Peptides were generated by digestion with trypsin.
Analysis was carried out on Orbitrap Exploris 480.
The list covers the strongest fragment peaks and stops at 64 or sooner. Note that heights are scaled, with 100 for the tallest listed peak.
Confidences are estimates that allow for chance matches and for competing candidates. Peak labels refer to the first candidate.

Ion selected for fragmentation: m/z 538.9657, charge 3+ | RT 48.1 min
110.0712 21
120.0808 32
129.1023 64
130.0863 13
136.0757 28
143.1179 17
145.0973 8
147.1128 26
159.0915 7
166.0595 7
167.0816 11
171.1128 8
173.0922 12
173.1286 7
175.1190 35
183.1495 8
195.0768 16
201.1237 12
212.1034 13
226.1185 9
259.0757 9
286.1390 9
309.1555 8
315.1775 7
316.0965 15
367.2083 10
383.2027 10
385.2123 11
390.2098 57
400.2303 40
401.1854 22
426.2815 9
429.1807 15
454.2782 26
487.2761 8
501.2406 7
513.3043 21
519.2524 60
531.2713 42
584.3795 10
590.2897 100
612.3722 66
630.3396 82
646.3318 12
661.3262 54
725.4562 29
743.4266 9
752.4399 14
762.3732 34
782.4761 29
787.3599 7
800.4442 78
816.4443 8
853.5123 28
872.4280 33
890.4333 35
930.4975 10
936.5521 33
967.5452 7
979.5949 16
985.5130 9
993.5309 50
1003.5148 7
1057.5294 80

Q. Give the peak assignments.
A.
- 175.1190: y1
- 390.2098: y4
- 519.2524: y5
- 590.2897: y6
- 661.3262: y7
- 762.3732: y8
- 890.4333: y10
- 1003.5148: y11
- 513.3043: b5
- 612.3722: b6
- 725.4562: b7
- 782.4761: b8
- 853.5123: b9
- 315.1775: y3-H2O
- 501.2406: y5-H2O
- 872.4280: y10-H2O
- 985.5130: y11-H2O
- 936.5521: b10-H2O
- 584.3795: a6
- 143.1179: int(IG-CO)
- 145.0973: int(AT-CO)
- 171.1128: int(IG)
- 173.0922: int(AT)
- 286.1390: int(VGE)

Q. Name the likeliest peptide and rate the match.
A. KVGEVVIGATAAEGGTR
P(correct): 99%

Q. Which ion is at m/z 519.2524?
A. The peak at m/z 519.2524 is assigned to y5, which represents the last 5 residues (EGGTR), charge 1+.